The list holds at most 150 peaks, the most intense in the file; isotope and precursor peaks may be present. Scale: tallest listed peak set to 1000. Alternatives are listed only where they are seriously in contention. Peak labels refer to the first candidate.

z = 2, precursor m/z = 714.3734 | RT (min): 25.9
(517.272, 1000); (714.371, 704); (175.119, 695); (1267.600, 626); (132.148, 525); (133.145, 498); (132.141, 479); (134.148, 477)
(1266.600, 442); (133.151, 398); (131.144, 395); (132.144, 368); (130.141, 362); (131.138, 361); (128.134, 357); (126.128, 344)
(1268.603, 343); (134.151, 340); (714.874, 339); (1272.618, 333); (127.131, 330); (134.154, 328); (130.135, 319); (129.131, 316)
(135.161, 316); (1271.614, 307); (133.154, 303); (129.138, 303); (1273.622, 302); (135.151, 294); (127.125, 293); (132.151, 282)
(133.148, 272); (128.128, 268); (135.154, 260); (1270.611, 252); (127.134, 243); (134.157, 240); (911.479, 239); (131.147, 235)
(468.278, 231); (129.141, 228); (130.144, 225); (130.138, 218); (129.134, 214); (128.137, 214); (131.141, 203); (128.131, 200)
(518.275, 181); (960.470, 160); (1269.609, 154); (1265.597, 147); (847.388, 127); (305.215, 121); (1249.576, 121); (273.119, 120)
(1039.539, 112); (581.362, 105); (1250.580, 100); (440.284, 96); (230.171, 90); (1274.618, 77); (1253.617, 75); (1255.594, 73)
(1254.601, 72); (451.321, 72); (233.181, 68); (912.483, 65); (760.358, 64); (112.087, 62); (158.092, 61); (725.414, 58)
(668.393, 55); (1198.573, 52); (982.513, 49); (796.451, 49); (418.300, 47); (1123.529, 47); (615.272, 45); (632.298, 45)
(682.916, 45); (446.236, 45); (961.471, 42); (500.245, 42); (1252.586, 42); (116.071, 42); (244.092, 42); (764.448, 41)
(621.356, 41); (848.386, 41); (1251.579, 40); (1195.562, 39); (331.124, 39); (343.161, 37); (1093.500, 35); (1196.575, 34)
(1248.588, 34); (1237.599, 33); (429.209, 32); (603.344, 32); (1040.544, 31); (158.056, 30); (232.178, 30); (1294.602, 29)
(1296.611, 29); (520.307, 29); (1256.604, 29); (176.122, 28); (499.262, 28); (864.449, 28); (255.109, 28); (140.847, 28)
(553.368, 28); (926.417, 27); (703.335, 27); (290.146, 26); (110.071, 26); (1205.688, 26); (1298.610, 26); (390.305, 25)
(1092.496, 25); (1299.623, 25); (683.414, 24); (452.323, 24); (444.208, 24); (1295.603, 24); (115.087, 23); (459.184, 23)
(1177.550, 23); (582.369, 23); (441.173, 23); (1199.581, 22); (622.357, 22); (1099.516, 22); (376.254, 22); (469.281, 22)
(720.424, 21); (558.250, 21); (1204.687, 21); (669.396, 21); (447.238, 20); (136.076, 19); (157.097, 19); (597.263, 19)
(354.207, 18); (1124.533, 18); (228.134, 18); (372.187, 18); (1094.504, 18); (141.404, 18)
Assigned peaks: 112.087 immonium R-NH3, 126.128 tag reporter, 127.125 tag reporter, 127.131 tag reporter, 127.134 tag reporter, 128.128 tag reporter, 128.131 tag reporter, 128.134 tag reporter, 128.137 tag reporter, 129.131 tag reporter, 129.134 tag reporter, 129.138 tag reporter, 129.141 tag reporter, 130.135 tag reporter, 130.138 tag reporter, 130.141 tag reporter, 130.144 tag reporter, 131.138 tag reporter, 131.141 tag reporter, 131.144 tag reporter, 131.147 tag reporter, 132.141 tag reporter, 132.144 tag reporter, 132.148 tag reporter, 132.151 tag reporter, 133.145 tag reporter, 133.148 tag reporter, 133.151 tag reporter, 133.154 tag reporter, 134.148 tag reporter, 134.151 tag reporter, 134.154 tag reporter, 134.157 tag reporter, 135.151 tag reporter, 135.154 tag reporter, 135.161 tag reporter, 136.076 immonium Y, 157.097 internal GV, 158.092 y1-NH3, 175.119 y1, 176.122 y1 isotope, 228.134 internal AGV, 244.092 internal GAD, 273.119 y2-NH3, 290.146 y2, 305.215 whole tag, 331.124 internal SGAD, 343.161 internal DAGV, 372.187 y3-NH3, 429.209 y4-NH3, 440.284 a1, 446.236 y4, 447.238 y4 isotope, 468.278 b1, 469.281 b1 isotope, 499.262 y5-H2O, 500.245 y5-NH3, 517.272 y5, 518.275 y5 isotope, 553.368 a2, 581.362 b2, 582.369 b2 isotope, 615.272 y6-NH3, 632.298 y6, 668.393 b3, 669.396 b3 isotope, 703.335 y7, 714.371 precursor++, 714.874 precursor++ isotope, 725.414 b4, 760.358 y8, 796.451 b5, 847.388 y9, 848.386 y9 isotope, 911.479 b6, 912.483 b6 isotope, 960.470 y10, 961.471 y10 isotope, 982.513 b7, 1039.539 b8, 1040.544 b8 isotope, 1253.617 b10
Peptide: [+304.2071]-YLSGADAGVDR
Estimated probability: 0.99
Calculated mass: 1426.7377 Da
Error: -3.8 ppm
Intensity explained: 77%
Bonds covered: 10 of 10
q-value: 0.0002
Protein's organism: Homo sapiens
Neutral mass: 1426.732 Da

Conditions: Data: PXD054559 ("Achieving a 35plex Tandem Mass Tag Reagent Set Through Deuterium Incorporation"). Species sampled: Homo sapiens. Recorded for this sample: material: cells. The peptides come from proteins digested with trypsin. Fragmentation mode: HCD.